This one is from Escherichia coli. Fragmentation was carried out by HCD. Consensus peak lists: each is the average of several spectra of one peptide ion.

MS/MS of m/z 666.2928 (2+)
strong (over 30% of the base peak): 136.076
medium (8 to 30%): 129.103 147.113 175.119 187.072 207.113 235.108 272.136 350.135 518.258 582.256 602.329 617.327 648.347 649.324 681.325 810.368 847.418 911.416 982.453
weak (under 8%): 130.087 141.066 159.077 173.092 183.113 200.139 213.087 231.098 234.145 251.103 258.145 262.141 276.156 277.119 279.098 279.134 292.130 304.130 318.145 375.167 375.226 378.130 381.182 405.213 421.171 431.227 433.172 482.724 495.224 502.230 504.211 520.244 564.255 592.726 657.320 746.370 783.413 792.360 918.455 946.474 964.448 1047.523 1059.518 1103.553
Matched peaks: 129.10 = y1-H2O; 130.09 = y1-NH3; 136.08 = imm(Y); 147.11 = y1; 159.08 = a2; 173.09 = internal AT; 187.07 = b2; 207.11 = internal YA-CO; 213.09 = internal TE-H2O; 231.10 = internal TE; 234.15 = y2; 235.11 = internal YA; 251.10 = internal DY-CO; 279.10 = internal DY; 350.14 = b3; 381.18 = y3; 421.17 = b4; 431.23 = y4-CH4SO; 482.72 = y9-H2O++; 495.22 = y4; 504.21 = b5-H2O; 518.26 = y5-CH4SO; 582.26 = y5; 617.33 = y6-CH4SO; 681.33 = y6; 746.37 = y7-CH4SO; 792.36 = y7-H2O; 810.37 = y7; 847.42 = y8-CH4SO; 911.42 = y8; 918.46 = y9-CH4SO; 964.45 = y9-H2O; 982.45 = y9
Candidates, best first:
  ADYATEVSNM[+15.9949]SK (0.99)
Mods: oxidation on M10
Elemental formula: C54H86N14O23S
Calculated mass: 1330.5711 Da
Cleavages seen: 10 of 11
Organism: Escherichia coli
Order taken from the database: A1-D2